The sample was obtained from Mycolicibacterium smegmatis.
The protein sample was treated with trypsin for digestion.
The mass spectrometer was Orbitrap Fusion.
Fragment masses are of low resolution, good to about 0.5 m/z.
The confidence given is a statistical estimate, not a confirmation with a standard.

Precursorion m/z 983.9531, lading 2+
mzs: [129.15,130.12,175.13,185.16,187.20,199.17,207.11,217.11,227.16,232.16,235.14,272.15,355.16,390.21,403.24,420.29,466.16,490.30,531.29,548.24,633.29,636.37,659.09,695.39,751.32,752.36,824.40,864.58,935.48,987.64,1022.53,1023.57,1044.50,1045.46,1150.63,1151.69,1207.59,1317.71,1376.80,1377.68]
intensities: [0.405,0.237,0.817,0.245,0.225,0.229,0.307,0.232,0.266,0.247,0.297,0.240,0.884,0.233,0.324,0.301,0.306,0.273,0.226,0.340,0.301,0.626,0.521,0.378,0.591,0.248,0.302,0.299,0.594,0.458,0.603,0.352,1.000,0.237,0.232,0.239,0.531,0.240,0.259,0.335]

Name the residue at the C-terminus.
Arginine (R).

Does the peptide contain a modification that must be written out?
No, nothing to report.

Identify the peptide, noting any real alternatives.
FSLDAGPEQSAIDSESSAR [0.99]

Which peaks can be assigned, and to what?
y1 = 175.13, a2 = 207.11, b2-H2O = 217.11, b2 = 235.14, y4-NH3 = 403.24, y4 = 420.29, y5-H2O = 531.29, y6 = 636.37, y7 = 751.32, y7 M+1 = 752.36, y8 = 864.58, y9 = 935.48, y10 = 1022.53, y10 M+1 = 1023.57, y11 = 1150.63, y13 = 1376.80